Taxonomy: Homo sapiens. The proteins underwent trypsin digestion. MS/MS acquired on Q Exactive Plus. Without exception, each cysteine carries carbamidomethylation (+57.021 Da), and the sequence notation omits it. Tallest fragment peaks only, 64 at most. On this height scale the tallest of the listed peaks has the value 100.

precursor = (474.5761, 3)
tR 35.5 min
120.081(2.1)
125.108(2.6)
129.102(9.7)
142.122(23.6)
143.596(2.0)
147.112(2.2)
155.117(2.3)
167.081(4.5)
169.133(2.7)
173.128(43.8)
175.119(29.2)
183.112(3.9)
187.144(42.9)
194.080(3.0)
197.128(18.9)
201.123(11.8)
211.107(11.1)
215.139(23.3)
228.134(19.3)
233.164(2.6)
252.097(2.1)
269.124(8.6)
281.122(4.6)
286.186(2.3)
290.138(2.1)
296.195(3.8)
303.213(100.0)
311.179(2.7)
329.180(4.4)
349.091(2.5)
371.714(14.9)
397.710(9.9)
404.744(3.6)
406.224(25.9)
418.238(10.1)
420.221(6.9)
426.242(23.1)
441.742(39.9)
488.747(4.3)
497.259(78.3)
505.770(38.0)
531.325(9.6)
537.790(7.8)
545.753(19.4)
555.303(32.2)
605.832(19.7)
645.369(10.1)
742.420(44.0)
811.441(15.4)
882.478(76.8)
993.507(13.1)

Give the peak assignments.
175.119 y1 +R, 303.213 y2 +K, 418.238 y3 +D, 531.325 y4 +L, 645.369 y5 +N, 742.420 y6 +P, 371.714 y6++, 215.139 b2 +IT, 286.186 y2-NH3, 143.596 y2-NH3++, 811.441 y7-H3PO4, 406.224 y7-H3PO4++, 882.478 y8-H3PO4, 441.742 y8-H3PO4++, 505.770 y9-H3PO4++, 545.753 y9-H2O++, 555.303 y10-H3PO4++, 605.832 y11-H3PO4++, 197.128 b2-H2O, 296.195 b3-H2O, 187.144 a2, 173.128 internal-TV-CO, 183.112 internal-TV-H2O, 201.123 internal-TV, 228.134 internal-VQ, 329.180 internal-TVQ

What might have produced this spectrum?
ITVQAS(ph)PNLDKR (99%)

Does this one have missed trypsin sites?
The sequence shows 1: after K11.

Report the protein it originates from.
Mitogen-activated protein kinase kinase kinase 21 (MAP3K21, Q5TCX8), residues 523 to 534.